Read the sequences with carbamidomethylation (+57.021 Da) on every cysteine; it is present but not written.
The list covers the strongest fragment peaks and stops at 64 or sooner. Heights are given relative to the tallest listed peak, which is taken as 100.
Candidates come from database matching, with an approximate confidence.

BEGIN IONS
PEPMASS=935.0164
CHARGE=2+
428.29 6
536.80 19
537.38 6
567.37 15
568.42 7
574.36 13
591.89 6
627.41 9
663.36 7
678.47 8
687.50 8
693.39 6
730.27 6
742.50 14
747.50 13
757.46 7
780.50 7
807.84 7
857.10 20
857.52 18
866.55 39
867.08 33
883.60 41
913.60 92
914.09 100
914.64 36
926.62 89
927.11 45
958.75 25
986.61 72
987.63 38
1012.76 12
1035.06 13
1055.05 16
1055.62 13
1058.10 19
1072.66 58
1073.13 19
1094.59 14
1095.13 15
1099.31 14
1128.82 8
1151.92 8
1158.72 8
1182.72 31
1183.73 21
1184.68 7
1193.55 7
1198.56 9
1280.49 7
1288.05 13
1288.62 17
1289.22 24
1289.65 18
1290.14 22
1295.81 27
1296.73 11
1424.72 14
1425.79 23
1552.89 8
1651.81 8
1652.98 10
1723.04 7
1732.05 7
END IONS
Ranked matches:
- [+43.0058]-ISNIRDMLPVLEQVAK: likely
Observed mass: 1868.018 Da
Ion assignments:
574.36  y5
687.50  y6
883.60  y8
857.10  y15++
627.41  b5
742.50  b6
986.61  b8
1182.72  b10
591.89  b10++
1295.81  b11
1424.72  b12
1552.89  b13
1651.81  b14
1723.04  b15
428.29  y4-NH3
866.55  y8-NH3
1055.62  a9
987.63  b8 13C
1183.73  b10 13C
1296.73  b11 13C
1652.98  b14 13C

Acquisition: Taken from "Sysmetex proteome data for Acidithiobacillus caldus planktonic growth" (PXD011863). The sample material stems from Acidithiobacillus caldus. The sample: material: planktonic cells. Cleaved with trypsin. Source instrument: LTQ Orbitrap Elite. Fragments were measured at unit resolution, so match them within 0.5 m/z.